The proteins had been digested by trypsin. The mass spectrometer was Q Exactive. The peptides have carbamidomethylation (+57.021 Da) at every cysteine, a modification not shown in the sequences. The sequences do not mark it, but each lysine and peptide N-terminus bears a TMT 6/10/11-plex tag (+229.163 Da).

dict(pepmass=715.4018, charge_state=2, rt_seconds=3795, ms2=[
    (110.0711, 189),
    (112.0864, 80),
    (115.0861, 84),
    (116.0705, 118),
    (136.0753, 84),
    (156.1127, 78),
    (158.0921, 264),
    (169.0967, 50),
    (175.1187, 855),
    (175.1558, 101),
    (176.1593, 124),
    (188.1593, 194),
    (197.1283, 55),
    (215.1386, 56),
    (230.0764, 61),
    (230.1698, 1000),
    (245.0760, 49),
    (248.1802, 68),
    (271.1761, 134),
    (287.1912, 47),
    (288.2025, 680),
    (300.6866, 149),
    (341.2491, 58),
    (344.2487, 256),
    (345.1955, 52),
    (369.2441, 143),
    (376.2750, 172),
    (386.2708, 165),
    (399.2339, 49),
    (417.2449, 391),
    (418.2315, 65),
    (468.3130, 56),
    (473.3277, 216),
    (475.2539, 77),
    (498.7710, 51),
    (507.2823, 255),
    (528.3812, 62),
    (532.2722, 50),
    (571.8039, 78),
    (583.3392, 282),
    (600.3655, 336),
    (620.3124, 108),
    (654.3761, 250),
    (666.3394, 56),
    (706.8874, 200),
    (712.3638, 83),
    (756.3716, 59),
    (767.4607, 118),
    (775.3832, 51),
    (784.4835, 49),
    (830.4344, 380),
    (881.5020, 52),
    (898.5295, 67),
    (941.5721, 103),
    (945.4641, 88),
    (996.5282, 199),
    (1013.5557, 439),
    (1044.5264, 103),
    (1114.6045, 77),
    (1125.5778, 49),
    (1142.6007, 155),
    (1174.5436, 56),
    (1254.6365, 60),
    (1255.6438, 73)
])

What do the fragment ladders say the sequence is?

Precursor m/z 715.4018, charge 2+, neutral mass 1428.789 Da.

Series: y; read from: C-terminus; start: water plus a proton (19.018):
y1 175.1187: +156.1009 = R
y2 288.2025: +113.0838 = L/I
y3 417.2449: +129.0424 = E
y4 532.2722: +115.0273 = D
y(n) 830.4344: +298.1622 = a gap, not read here
y(n) 945.4641: +115.0297 = D
y(n) 1044.5264: +99.0623 = V
Gap from the last y ion to MH+: 385.27 = R with the terminal +229.16

With a proton (1.007) as the starting point, the b ladder from the N-terminus reads:
b1 386.2708: +385.2635 = R with the terminal +229.16
b3 600.3655: +214.0947 = possibly D + V
b5 784.4835: +184.1180 = possibly A + L/I
b6 898.5295: +114.0460 = N
b7 1013.5557: +115.0262 = D
b8 1142.6007: +129.0450 = E
From the final b ion to the full peptide (MH+, water subtracted): 269.19 = possibly L/I + R

Sequence with mass gaps: RVD[184.1180]NDELR. L stands for leucine or isoleucine, which have the same mass.

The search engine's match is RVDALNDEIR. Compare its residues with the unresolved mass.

The gap of 184.1180 is AL, calculated 184.121.
The whole peptide comes to 1428.789 Da, against 1428.789 measured.

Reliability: 0.99
Labelled peaks:
112.0864 → R-17 immonium
158.0921 → y1-17
175.1187 → y1
230.0764 → internal-ND
230.1698 → tag ion
245.0760 → internal-DE
271.1761 → y2-17
288.2025 → y2
386.2708 → b1
399.2339 → y3-18
417.2449 → y3
468.3130 → b2-17
498.7710 → b7-17^2+
507.2823 → b7^2+
532.2722 → y4
571.8039 → b8^2+
583.3392 → b3-17
600.3655 → b3
654.3761 → b4-17
706.8874 → precursor-17^2+
767.4607 → b5-17
784.4835 → b5
830.4344 → y7
881.5020 → b6-17
898.5295 → b6
945.4641 → y8
996.5282 → b7-17
1013.5557 → b7
1044.5264 → y9
1114.6045 → a8
1125.5778 → b8-17
1142.6007 → b8